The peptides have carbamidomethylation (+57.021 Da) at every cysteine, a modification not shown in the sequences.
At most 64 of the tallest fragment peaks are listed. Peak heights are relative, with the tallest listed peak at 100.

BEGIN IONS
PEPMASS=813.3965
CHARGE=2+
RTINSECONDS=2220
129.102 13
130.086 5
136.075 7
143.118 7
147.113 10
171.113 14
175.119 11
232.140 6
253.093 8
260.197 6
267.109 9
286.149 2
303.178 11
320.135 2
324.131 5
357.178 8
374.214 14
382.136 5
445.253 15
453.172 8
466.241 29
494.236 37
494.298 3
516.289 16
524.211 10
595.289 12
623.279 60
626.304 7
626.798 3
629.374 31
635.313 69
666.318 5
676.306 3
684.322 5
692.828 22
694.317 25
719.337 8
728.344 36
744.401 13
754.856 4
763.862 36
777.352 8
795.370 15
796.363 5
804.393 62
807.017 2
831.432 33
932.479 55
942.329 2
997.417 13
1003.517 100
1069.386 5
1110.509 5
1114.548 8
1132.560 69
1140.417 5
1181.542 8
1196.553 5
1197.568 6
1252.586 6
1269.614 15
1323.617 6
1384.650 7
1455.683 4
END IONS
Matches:
* VAADHEATSDLAAAAGR (99%)
Formula: C66H108N22O26; Calculated mass: 1624.7805 Da; Share of listed intensity explained: 90%; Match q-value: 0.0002; From protein: Beta-ketoacyl-[acyl-carrier-protein] synthase III (fabH, A0ABX6EJK7); Precursor neutral mass: 1624.778 Da; Residues whose order the peaks leave open: none
Interpreted peaks: 1003.517 = y11, 1132.560 = y12, 635.313 = y13^2+, 804.393 = precursor-H2O^2+, 623.279 = b6, 932.479 = y10, 494.236 = b5, 728.344 = y15^2+, 763.862 = y16^2+, 831.432 = y9, 629.374 = y7, 466.241 = a5, 694.317 = b7, 692.828 = y14^2+, 516.289 = y6, 795.370 = b8, 445.253 = y5, 1269.614 = y13, 171.113 = b2, 374.214 = y4, 744.401 = y8, 997.417 = b10, 175.119 = y1, 303.178 = y3, 267.109 = int. HE, 1181.542 = b12, 253.093 = int. DH, 453.172 = int. ADHE, 357.178 = b4, 719.337 = y15-H2O^2+, 777.352 = b8-H2O, 1114.548 = y12-H2O, 1384.650 = y14, 626.304 = y13-H2O^2+, 143.118 = a2, 1252.586 = b13, 1323.617 = b14, 232.140 = y2, 1110.509 = b11, 666.318 = a7, 324.131 = int. ADH, 382.136 = int. DHE, 754.856 = y16-H2O^2+, 1455.683 = y15, 626.798 = b13^2+, 676.306 = b7-H2O, 286.149 = y3-NH3

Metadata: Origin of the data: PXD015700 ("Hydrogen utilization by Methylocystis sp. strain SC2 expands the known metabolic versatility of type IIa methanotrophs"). The sample was sourced from Methylocystis hydrogenophila. Sample details: strain: SC2; material: cells. Digestion enzyme: trypsin. Mass spectrometer: Q Exactive.